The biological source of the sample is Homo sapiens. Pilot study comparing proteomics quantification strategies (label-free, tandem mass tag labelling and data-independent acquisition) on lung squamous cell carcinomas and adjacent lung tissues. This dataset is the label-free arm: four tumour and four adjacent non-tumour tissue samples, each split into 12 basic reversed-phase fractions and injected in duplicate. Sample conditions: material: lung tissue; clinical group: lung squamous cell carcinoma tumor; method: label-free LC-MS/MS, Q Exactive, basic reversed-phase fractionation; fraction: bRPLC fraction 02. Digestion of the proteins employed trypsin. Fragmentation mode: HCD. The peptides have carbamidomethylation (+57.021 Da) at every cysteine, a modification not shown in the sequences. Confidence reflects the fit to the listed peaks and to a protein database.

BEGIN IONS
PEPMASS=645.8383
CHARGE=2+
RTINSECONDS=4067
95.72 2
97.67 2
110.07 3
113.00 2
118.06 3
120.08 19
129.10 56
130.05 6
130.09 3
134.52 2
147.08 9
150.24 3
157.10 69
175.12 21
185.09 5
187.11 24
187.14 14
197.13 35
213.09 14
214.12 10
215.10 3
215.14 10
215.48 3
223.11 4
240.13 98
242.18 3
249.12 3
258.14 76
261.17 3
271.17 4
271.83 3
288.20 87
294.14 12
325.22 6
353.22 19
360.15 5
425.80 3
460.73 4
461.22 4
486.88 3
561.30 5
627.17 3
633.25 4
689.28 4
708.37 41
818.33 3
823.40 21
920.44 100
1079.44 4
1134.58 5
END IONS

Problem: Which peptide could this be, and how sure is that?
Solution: {"(+43.01)-ITLPDFTGDLR": "almost certain"}

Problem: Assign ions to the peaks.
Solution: y(1) = 175.12; y(2) = 288.20; y(5) = 561.30; y(6) = 708.37; y(7) = 823.40; y(8) = 920.44; y(8)++ = 460.73; y(10) = 1134.58; b(1) = 157.10; b(2) = 258.14; y(2)-NH3 = 271.17; b(2)-H2O = 240.13; b(3)-H2O = 353.22; a(1) = 129.10; int PD-CO = 185.09; int TL-CO = 187.14; int TL-H2O = 197.13; int PD = 213.09; int TL = 215.14; int FT = 249.12; int PDF = 360.15; int PDFTGD = 633.25; immonium F = 120.08

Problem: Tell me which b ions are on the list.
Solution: b1 and b2.

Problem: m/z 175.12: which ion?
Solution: The peak at m/z 175.12 is y(1): the last residue (R), charge 1+.